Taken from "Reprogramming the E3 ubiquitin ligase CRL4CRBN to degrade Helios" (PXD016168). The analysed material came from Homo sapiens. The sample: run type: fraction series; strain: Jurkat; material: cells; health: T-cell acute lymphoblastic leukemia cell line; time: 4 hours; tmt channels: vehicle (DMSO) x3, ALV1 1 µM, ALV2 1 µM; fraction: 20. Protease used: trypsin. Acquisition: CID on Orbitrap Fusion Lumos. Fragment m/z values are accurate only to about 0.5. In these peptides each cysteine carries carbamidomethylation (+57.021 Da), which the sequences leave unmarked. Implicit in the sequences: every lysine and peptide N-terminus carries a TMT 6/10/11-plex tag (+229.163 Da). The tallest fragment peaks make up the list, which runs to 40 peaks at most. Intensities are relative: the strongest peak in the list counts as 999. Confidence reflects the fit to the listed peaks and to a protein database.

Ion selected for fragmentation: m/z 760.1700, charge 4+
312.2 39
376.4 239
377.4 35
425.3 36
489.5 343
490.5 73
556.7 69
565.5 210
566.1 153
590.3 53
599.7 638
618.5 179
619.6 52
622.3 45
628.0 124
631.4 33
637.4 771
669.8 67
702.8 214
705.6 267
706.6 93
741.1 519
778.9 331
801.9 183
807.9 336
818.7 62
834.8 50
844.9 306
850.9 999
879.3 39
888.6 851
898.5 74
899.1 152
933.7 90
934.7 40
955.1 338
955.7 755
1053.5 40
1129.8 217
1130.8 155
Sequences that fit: {"SVILEGDREHSSGAQIPVDLSELK": "high"}
Modified residues: only the fixed ones | Precursor mass error: +0.4 ppm | Share of listed intensity explained: 78% | Bond coverage: 9 of 23 | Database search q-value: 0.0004 | Species: Homo sapiens | Order not shown by the fragments: S1-A14, P17-V18
Annotated peaks:
312.2 39 unknown
376.4 239 y1
377.4 35 y1 13C
425.3 36 unknown
489.5 343 y2
490.5 73 y2 13C
556.7 69 unknown
565.5 210 y8^2
566.1 153 unknown
590.3 53 unknown
599.7 638 b15^3
618.5 179 y3
619.6 52 y3 13C
622.3 45 unknown
628.0 124 unknown
631.4 33 unknown
637.4 771 b16^3
669.8 67 unknown
702.8 214 b18^3
705.6 267 y4
706.6 93 y4 13C
741.1 519 b19^3 or y12-18^2
778.9 331 b20^3
801.9 183 unknown
807.9 336 b21^3
818.7 62 y5
834.8 50 b14^2
844.9 306 unknown
850.9 999 b22^3
879.3 39 unknown
888.6 851 b23^3
898.5 74 b15^2
899.1 152 unknown
933.7 90 y6
934.7 40 y6 13C
955.1 338 b16^2
955.7 755 unknown
1053.5 40 b18^2
1129.8 217 y8
1130.8 155 y8 13C